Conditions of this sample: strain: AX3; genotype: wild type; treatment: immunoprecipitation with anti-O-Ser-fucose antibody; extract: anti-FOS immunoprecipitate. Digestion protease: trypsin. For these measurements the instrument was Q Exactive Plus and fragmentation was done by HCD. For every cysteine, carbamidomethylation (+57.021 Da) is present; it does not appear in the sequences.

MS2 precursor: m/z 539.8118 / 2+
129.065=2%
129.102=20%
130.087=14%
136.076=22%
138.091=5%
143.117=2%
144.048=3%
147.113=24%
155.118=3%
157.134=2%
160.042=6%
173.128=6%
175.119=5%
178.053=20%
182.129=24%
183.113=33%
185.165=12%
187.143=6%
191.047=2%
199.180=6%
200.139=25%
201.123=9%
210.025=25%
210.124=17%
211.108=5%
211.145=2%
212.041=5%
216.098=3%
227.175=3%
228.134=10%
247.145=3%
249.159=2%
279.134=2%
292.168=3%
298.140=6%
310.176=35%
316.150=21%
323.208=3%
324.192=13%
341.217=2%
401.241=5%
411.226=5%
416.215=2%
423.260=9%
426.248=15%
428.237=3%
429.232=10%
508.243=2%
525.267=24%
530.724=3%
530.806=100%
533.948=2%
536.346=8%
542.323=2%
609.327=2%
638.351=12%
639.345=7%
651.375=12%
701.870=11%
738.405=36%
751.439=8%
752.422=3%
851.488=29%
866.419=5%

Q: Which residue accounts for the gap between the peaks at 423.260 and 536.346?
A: Peak-to-peak difference 113.086; matches leucine or isoleucine (L/I), residue mass 113.084.

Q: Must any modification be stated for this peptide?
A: No.

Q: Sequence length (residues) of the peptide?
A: 9 residues.

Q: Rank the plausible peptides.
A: QVLSDIIYK (confidence 0.99)

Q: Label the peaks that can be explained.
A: 129.102 -> y1-H2O; 130.087 -> y1-NH3; 136.076 -> immonium Y; 147.113 -> y1; 173.128 -> LS-CO internal; 183.113 -> LS-H2O internal; 199.180 -> II-CO internal; 200.139 -> a2; 201.123 -> LS internal; 210.124 -> b2-H2O; 211.108 -> b2-NH3; 227.175 -> II internal; 228.134 -> b2; 292.168 -> y2-H2O; 298.140 -> LSD-H2O internal; 310.176 -> y2; 316.150 -> LSD internal; 323.208 -> b3-H2O; 324.192 -> b3-NH3; 341.217 -> b3; 411.226 -> b4-NH3; 423.260 -> y3; 426.248 -> y7^2; 429.232 -> LSDI internal; 525.267 -> b5-H2O; 530.806 -> p-H2O^2; 536.346 -> y4; 638.351 -> b6-H2O; 651.375 -> y5; 738.405 -> y6; 751.439 -> b7-H2O; 752.422 -> b7-NH3; 851.488 -> y7

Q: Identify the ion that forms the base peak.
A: The signal at m/z 530.806 is annotated p-H2O^2: the whole peptide after loss of water.

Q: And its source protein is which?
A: RCR-type E3 ubiquitin transferase (DDB_G0284853, Q54P29), residues 1254 to 1262.

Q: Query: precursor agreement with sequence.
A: The m/z calculates to 539.8108, so the error is +1.9 ppm.